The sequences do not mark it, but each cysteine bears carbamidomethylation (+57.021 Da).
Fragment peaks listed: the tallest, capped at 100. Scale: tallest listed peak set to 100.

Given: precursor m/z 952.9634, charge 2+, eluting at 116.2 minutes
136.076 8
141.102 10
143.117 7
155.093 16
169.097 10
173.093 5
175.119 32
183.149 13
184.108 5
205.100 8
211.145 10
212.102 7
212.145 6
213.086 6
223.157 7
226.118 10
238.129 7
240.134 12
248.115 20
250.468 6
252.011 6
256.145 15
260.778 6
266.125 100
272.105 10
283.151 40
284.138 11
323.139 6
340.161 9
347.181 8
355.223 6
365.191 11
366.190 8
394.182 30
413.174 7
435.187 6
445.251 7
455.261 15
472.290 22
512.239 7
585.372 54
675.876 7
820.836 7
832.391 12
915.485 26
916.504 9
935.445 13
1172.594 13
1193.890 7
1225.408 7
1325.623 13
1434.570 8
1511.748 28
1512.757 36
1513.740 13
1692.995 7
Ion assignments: {"175.12": "y1", "183.15": "int. IP-CO", "184.11": "int. PN-CO", "211.15": "int. IP", "212.10": "int. PN", "226.12": "int. QP", "238.13": "a3", "248.12": "b3-H2O", "266.13": "b3", "340.16": "int. QPN", "366.19": "a4", "394.18": "b4", "455.26": "y4-NH3", "472.29": "y4", "585.37": "y5", "915.49": "y9", "1172.59": "y12", "1511.75": "y15", "1512.76": "y15 isotope"}
Best candidate: AGHQPNQAADTGGDIPLSR (0.90)
Elemental formula: C78H125N27O29
Theoretical neutral mass: 1903.9137 Da
Precursor mass error: -0.7 ppm
Cleavages seen: 7 of 18
Source protein: Flagellar associated protein (CHLRE_14g614850v5, A0A2K3CXH6)
Organism: Chlamydomonas reinhardtii

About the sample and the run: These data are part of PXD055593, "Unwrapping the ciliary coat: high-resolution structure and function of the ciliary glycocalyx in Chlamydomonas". Species sampled: Chlamydomonas reinhardtii. Experimental condition: strain: M32; genotype: wild type; material: isolated cilia. Protease used: trypsin. Note that the data were acquired on Q Exactive HF with HCD fragmentation.